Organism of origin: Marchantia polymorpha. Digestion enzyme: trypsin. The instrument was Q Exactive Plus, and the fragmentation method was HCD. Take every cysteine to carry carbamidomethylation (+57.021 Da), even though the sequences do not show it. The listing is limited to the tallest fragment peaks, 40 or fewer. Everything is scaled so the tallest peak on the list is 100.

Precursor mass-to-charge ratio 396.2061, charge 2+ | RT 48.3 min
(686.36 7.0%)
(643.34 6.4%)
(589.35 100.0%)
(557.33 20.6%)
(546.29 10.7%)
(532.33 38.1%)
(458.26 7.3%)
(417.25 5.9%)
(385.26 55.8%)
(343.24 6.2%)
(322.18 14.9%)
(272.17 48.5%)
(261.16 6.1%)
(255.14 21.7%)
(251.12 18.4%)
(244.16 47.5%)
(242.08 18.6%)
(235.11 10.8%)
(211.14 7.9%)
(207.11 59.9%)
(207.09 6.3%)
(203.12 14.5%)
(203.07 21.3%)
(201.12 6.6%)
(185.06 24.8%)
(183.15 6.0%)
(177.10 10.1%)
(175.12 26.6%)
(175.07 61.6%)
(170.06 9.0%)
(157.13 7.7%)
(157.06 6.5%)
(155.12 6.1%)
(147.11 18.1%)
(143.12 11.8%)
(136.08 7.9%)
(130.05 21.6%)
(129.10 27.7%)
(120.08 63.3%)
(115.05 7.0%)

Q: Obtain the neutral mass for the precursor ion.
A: By the relation M = (m/z − 1.00728) × 2, M is 790.398 Da.

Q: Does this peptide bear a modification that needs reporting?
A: No modification to report.

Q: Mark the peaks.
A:
y5+ 589.35
F immonium 120.08
a2+ 175.07
y3+ 385.26
y2+ 272.17
y4+ 532.33
y1+ 175.12
b2-H2O+ 185.06
y2-NH3+ 255.14
b2+ 203.07
b3-H2O+ 242.08
internal-LP 211.14
internal-FL 261.16
internal-LP-CO 183.15

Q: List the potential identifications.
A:
1. DSGFLPR	very strong